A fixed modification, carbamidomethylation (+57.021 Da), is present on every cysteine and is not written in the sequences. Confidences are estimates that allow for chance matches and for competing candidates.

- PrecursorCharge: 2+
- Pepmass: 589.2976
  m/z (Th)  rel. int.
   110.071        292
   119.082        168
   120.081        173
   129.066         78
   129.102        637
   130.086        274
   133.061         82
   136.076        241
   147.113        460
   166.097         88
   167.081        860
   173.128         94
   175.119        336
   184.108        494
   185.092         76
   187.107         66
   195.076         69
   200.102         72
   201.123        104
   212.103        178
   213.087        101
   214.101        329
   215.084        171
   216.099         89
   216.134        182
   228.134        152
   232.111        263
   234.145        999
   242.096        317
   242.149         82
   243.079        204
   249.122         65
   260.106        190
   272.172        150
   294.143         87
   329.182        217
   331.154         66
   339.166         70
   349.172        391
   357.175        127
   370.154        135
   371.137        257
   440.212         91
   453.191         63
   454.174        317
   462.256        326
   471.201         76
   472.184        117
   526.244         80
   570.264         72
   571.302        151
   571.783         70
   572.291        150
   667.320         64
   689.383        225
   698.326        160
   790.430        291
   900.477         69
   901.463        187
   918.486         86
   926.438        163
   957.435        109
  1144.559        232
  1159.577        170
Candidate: QMQTVQLDSK
Probability: 0.99
Modifications: none | Theoretical neutral mass: 1176.5809 Da | Mass error: -0.2 ppm | Bond coverage: 7 of 9 | Order not shown by the fragments: Q1-M2, V5-Q6
Identified fragments: y2 = 234.145; y1-H2O = 129.102; y1 = 147.113; y3 = 349.172; y4 = 462.256; b2-H2O = 242.096; y7 = 790.430; y1-NH3 = 130.086; a2 = 232.111; b3-NH3 = 371.137; y6 = 689.383; int. QTV = 329.182; b2-NH3 = 243.079; b2 = 260.106; y8-NH3 = 901.463; y2-H2O = 216.134; b8-H2O = 926.438; b6-H2O = 698.326; int. VQ = 228.134; b3-H2O = 370.154; int. QLD = 357.175; b4-NH3 = 472.184; int. TV = 201.123; int. TV-CO = 173.128; y8 = 918.486; int. QL = 242.149; b4-H2O = 471.201; b5-H2O = 570.264; y8-H2O = 900.477

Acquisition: Organisms in this study: Spodoptera frugiperda and Trichoplusia ni. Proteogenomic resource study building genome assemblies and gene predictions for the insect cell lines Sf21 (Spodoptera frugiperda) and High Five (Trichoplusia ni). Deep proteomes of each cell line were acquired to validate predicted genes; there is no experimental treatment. Sample conditions: strain: Sf21; material: cells; extract: tryptic peptides, high pH reversed-phase prefractionated; method: MaxQuant Andromeda peak list, HCD FTMS. Cleavage enzyme: trypsin. Fragments with a clear isotope pattern were recalculated as singly charged ions.